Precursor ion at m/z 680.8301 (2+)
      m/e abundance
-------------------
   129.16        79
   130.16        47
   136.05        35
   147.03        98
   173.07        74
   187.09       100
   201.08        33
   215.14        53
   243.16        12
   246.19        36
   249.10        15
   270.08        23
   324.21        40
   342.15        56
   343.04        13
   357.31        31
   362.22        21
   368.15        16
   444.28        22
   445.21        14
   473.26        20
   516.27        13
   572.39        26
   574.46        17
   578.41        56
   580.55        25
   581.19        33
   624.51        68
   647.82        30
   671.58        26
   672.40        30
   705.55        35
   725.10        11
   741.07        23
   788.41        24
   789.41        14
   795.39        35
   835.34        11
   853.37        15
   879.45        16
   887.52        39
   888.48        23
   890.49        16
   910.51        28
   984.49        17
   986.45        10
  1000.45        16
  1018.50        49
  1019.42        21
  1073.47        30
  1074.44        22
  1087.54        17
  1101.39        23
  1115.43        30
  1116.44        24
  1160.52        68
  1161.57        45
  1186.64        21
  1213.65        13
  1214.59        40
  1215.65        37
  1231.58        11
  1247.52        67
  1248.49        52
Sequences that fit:
1. ISSYDDRFMVK 0.99
Modifications: none
Molecular formula: C60H93N15O19S
Monoisotopic mass: 1359.6493 Da
Matched intensity: 46%
Backbone bonds with an ion: 8 of 10
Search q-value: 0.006
Protein: Protein KHNYN (KHNYN, O15037)
Protein positions: 520-530
Neutral mass: 1359.646 Da
Order taken from the database: D6-F8
Assigned peaks: 129.16 (y1-H2O), 136.05 (Imm-Y), 147.03 (y1), 173.07 (a2), 201.08 (b2), 246.19 (y2), 270.08 (b3-H2O), 624.51 (y10++), 795.39 (y6), 910.51 (y7), 984.49 (b8), 1073.47 (y8), 1074.44 (y8 iso1), 1115.43 (b9), 1116.44 (b9 iso1), 1160.52 (y9), 1161.57 (y9 iso1), 1214.59 (b10), 1215.65 (b10 iso1), 1247.52 (y10), 1248.49 (y10 iso1)

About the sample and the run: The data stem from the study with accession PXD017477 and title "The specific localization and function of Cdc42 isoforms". Sampled organism(s): Homo sapiens. The sample: strain: HEK; material: cell lysate; extract: GFP-Trap immunoprecipitation, on-bead trypsin/LysC digest; time: 2 days after transfection. Proteins were subjected to digestion with trypsin. Measured on Orbitrap Fusion (HCD). Expect fragment mass errors of up to 0.5 m/z.